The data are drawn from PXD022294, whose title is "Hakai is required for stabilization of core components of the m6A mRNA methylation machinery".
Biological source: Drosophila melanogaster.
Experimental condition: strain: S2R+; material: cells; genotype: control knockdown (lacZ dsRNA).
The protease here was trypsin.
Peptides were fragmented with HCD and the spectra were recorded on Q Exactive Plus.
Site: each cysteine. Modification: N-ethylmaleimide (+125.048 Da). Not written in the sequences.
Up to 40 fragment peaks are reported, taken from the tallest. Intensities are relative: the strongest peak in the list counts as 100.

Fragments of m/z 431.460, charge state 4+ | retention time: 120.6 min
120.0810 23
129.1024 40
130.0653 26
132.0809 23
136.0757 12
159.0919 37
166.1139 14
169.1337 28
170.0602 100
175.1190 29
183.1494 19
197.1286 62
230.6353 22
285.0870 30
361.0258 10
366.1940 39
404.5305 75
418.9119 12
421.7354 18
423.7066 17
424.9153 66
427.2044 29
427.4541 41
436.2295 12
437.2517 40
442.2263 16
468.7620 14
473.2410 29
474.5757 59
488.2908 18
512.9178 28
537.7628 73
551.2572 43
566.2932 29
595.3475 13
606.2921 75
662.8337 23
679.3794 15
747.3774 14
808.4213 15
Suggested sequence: WDPLHEVDAAEERR, high
Mods: none
Share of listed intensity explained: 47%
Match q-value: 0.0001
Source protein: Phagocyte signaling-impaired protein (psidin, Q9VDQ7)
Species: Drosophila melanogaster
Residues the ladder does not order: A9-E11
Ions assigned: 159.0919 is immonium W, 166.1139 is y(2)²⁺, 175.1190 is y(1), 230.6353 is y(3)²⁺, 366.1940 is y(6)²⁺, 404.5305 is y(10)³⁺, 423.7066 is y(7)²⁺, 427.2044 is prec-NH3⁴⁺, 427.4541 is prec-NH3⁴⁺+i, 442.2263 is y(11)³⁺, 473.2410 is y(8)²⁺, 474.5757 is y(12)³⁺, 512.9178 is y(13)³⁺, 537.7628 is y(9)²⁺, 606.2921 is y(10)²⁺, 662.8337 is y(11)²⁺